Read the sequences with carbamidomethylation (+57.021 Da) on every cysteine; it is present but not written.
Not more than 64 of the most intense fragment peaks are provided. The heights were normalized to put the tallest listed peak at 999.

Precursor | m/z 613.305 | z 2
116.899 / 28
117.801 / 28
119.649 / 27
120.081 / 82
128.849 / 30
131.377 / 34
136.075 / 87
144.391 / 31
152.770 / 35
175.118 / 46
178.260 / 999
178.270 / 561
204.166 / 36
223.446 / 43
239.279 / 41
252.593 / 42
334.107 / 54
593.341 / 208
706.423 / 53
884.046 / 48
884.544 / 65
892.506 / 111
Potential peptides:
1. DAM(ox)WIGFLTR	fairly high
Molecular formula: C56H84N14O15S; Matched intensity: 21%; Bond coverage: 4 of 9; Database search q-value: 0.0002; Precursor neutral mass: 1224.595 Da
Ions assigned: 120.081 F immonium | 175.118 y(1) | 334.107 b(3) | 593.341 y(5) | 706.423 y(6) | 892.506 y(7)

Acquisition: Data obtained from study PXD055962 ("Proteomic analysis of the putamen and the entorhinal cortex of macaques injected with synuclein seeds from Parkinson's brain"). Sample details: organism: Papio (baboon). The sample was digested using trypsin. For these measurements the instrument was Orbitrap Fusion Lumos and fragmentation was done by HCD.